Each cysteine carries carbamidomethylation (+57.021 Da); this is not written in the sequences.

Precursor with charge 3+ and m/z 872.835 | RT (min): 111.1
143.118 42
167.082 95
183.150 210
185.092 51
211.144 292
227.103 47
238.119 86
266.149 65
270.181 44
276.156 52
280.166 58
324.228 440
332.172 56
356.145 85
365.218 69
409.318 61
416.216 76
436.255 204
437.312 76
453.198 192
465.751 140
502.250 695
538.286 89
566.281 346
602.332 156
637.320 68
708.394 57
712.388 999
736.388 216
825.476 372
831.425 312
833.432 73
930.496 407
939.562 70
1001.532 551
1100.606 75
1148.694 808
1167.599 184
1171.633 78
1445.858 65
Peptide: AVPPEEIPPAVAPSIPLLLPLPEEK
Confidence in the match: 0.99
Theoretical neutral mass: 2615.4826 Da; Explained intensity: 83%; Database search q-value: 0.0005; Source protein: Titin (Ttn, A2ASS6); Residues: 9839-9863; Species: Mus musculus; Precursor neutral mass: 2615.483 Da; Order taken from the database: A1-P4, E5-I7, P13-I15, P16-L18, P20-L21, P22-E23, E24-K25
Peaks accounted for:
143.12	a2
167.08	internal PS-H2O
183.15	internal IP-CO
185.09	internal PS
211.14	internal IP
227.10	internal PE
266.15	internal PPA
276.16	y2
324.23	internal IPL
356.15	internal PEE
365.22	b4
436.26	internal PPAVA
437.31	internal IPLL
453.20	internal PPEE
502.25	y4
566.28	internal PPEEI
708.39	a7
712.39	y6
736.39	b7
825.48	y7
833.43	b8
930.50	b9
1001.53	b10
1100.61	b11
1148.69	y10
1171.63	b12
1445.86	y13

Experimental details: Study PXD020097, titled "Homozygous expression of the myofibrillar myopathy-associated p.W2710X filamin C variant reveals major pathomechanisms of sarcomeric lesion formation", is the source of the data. Species sampled: Mus musculus. The sample: material: soleus muscle fiber sarcoplasm, laser-microdissected; extract: tryptic digest. Protein cleavage by trypsin. Acquisition instrument: Q Exactive.